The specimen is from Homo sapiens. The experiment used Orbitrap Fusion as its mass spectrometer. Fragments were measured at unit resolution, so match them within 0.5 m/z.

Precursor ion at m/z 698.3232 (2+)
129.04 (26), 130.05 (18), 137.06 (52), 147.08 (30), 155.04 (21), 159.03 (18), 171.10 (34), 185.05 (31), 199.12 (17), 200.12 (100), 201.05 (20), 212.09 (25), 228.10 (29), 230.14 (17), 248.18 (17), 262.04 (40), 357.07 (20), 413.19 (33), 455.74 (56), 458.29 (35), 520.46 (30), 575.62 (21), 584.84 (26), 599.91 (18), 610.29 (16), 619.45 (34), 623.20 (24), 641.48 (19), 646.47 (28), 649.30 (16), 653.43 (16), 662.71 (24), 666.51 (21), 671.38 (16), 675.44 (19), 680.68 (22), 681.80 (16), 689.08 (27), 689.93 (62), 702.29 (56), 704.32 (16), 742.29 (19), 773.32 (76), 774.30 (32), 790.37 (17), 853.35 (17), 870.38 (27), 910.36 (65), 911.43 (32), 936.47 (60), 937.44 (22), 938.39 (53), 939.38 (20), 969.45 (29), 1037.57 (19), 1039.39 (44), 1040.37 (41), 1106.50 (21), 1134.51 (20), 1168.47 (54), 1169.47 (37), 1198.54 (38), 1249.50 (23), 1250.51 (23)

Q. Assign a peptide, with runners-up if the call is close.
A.
1. NIEEHASSDVER(+10.01) - 99%

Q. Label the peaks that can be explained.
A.
- y1, 185.05
- a2, 200.12
- b2, 228.10
- b3, 357.07
- y3, 413.19
- y8++, 455.74
- y9++, 520.46
- y10++, 584.84
- b5, 623.20
- y11++, 641.48
- prec-H2O++, 689.08
- y6, 702.29
- y7, 773.32
- y7 iso1, 774.30
- y8, 910.36
- y8 iso1, 911.43
- y9, 1039.39
- y10, 1168.47
- y10 iso1, 1169.47

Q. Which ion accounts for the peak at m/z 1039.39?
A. The ion observed at m/z 1039.39 is y9. It represents the last 9 residues (EHASSDVER), charge 1+.

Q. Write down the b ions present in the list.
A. b2, b3 and b5.

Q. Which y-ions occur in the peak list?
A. y1, y3, y6, y7, y8, y9, y10 and y11.